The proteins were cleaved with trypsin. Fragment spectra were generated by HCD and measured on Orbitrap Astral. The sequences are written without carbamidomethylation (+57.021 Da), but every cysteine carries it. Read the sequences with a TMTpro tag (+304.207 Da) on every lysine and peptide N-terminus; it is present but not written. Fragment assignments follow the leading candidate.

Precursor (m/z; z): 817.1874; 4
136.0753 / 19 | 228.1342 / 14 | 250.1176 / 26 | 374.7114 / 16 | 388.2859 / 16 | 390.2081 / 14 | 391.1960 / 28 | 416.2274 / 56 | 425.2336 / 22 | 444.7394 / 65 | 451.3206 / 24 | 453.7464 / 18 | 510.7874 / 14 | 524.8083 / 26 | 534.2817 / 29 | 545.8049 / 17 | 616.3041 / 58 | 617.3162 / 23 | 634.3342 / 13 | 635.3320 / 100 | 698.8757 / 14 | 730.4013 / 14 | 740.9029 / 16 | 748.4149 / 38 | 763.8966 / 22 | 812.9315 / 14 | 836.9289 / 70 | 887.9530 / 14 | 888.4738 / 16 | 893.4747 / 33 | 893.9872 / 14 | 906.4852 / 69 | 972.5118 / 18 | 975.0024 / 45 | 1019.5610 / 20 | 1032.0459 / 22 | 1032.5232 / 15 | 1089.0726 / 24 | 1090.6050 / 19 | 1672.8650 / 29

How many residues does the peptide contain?
It has 25 residues.

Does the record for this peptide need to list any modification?
Yes: deamidation on N3.

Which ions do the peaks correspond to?
635.3320 is b4; 836.9289 is y12^2+; 906.4852 is b7; 616.3041 is y6; 975.0024 is y14^2+; 748.4149 is b5; 893.4747 is y13^2+; 1672.8650 is y12; 534.2817 is b3; 391.1960 is LNY internal; 524.8083 is y7^2+; 617.3162 is b4-18; 1032.0459 is y15^2+; 1019.5610 is b8; 136.0753 is imm Y; 1090.6050 is b9; 888.4738 is b7-18; 390.2081 is y4; 228.1342 is LN internal; 698.8757 is y10^2+; 812.9315 is precursor-17^4+; 730.4013 is b5-18

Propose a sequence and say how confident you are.
GGN[+0.9840]TLTGLALNYIFENSFKPEAGSR (0.95)

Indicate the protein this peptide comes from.
Collagen alpha-1(XIV) chain (COL14A1, Q05707), residues 232 to 256.